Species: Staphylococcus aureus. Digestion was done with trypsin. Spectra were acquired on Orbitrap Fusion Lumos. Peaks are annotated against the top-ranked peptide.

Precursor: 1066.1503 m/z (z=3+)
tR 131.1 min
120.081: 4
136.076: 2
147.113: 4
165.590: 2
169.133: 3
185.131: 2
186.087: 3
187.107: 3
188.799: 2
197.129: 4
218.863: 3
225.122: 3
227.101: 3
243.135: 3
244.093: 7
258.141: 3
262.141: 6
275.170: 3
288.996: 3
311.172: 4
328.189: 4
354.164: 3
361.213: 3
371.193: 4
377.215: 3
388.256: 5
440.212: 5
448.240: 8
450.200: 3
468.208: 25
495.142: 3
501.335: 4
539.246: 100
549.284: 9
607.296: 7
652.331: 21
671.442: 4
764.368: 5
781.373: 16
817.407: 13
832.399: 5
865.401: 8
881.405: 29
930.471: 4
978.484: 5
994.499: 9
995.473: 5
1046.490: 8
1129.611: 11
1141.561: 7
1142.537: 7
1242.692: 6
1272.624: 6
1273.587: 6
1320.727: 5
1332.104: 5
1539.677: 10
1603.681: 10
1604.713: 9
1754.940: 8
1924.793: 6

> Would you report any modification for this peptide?
Yes. On the peptide: cyclisation to pyroglutamate on the N-terminus and oxidation on M24.

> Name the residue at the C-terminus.
Residue: lysine (K).

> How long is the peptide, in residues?
30 residues long.

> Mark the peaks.
y1 +K at 147.113; y2 +D at 262.141; y3 +V at 361.213; y4 +S at 448.240; y5 +T at 549.284; y8 +GM[+15.9949]Q at 881.405; y9 +I at 994.499; y10 +F at 1141.561; y14 at 1603.681; b2 +[-17.0265]-QL at 225.122; b3 +E at 354.164; b4 +N at 468.208; b5 +A at 539.246; b6 +I at 652.331; b7 +E at 781.373; y8-CH4SO at 817.407; b4-H2O at 450.200; a2 at 197.129; a4 at 440.212; NA internal at 186.087; VS internal at 187.107; LE internal at 243.135; EN internal at 244.093; EIAG internal at 371.193; imm F at 120.081

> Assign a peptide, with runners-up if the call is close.
#1 [-17.0265]-QLENAIEIAGNAGDDVSEDMFIGM[+15.9949]QTSVDK - 0.98

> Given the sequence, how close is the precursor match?
We calculate m/z 1066.1481, so the error is +2.1 ppm.

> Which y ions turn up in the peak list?
y1, y2, y3, y4, y5, y8, y9, y10 and y14.

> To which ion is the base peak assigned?
m/z 539.246 is due to b5, that is, the first 5 residues (QLENA), charge 1+.